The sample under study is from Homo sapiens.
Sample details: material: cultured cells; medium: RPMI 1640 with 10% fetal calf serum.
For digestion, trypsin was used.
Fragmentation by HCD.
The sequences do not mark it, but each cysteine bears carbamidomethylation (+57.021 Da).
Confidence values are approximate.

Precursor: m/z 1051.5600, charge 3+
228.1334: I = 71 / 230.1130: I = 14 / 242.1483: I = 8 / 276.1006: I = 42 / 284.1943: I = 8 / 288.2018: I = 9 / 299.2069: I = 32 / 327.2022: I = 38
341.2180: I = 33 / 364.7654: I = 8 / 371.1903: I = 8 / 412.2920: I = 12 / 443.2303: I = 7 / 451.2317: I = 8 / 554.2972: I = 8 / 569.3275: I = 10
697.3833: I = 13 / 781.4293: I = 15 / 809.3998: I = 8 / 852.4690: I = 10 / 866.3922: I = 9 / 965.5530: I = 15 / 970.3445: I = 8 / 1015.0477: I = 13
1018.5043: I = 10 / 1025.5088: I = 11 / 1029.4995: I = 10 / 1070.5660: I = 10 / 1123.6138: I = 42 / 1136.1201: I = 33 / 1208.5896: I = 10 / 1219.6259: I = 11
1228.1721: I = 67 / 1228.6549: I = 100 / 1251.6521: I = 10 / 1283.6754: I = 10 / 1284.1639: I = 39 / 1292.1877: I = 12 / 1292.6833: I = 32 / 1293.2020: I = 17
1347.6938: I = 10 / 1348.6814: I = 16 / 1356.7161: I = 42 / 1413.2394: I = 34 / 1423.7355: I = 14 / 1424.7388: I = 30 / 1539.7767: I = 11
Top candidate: VGAVLEQGQLQ[Deamidated]NTLHAQLQSALAGLGHEIR, probability 45%; VGAVLEQGQLQNTLHAQLQSALAGLGHEIR with an M+1 precursor, probability 35%; something else, probability 20%
Peak identities (best match):
228.1334: I = 71 = b3 / 230.1130: I = 14 = ? / 242.1483: I = 8 = internal QL / 276.1006: I = 42 = ? / 284.1943: I = 8 = internal AVL / 288.2018: I = 9 = y2 / 299.2069: I = 32 = a4 / 327.2022: I = 38 = b4
341.2180: I = 33 = internal GAVL / 364.7654: I = 8 = ? / 371.1903: I = 8 = internal LEQ / 412.2920: I = 12 = ? / 443.2303: I = 7 = ? / 451.2317: I = 8 = ? / 554.2972: I = 8 = y4 / 569.3275: I = 10 = b6
697.3833: I = 13 = b7 / 781.4293: I = 15 = y7 / 809.3998: I = 8 = ? / 852.4690: I = 10 = y8 / 866.3922: I = 9 = ? / 965.5530: I = 15 = y9 / 970.3445: I = 8 = ? / 1015.0477: I = 13 = y19²⁺
1018.5043: I = 10 = ? / 1025.5088: I = 11 = ? / 1029.4995: I = 10 = ? / 1070.5660: I = 10 = y20-H2O²⁺ / 1123.6138: I = 42 = y11 / 1136.1201: I = 33 = y21²⁺ / 1208.5896: I = 10 = ? / 1219.6259: I = 11 = y23-H2O²⁺
1228.1721: I = 67 = ? / 1228.6549: I = 100 = y23²⁺ / 1251.6521: I = 10 = ? / 1283.6754: I = 10 = y24-H2O²⁺ / 1284.1639: I = 39 = y24-NH3²⁺ / 1292.1877: I = 12 = ? / 1292.6833: I = 32 = y24²⁺ / 1293.2020: I = 17 = ?
1347.6938: I = 10 = ? / 1348.6814: I = 16 = y25-NH3²⁺ / 1356.7161: I = 42 = ? / 1413.2394: I = 34 = ? / 1423.7355: I = 14 = ? / 1424.7388: I = 30 = b28-NH3²⁺ / 1539.7767: I = 11 = ?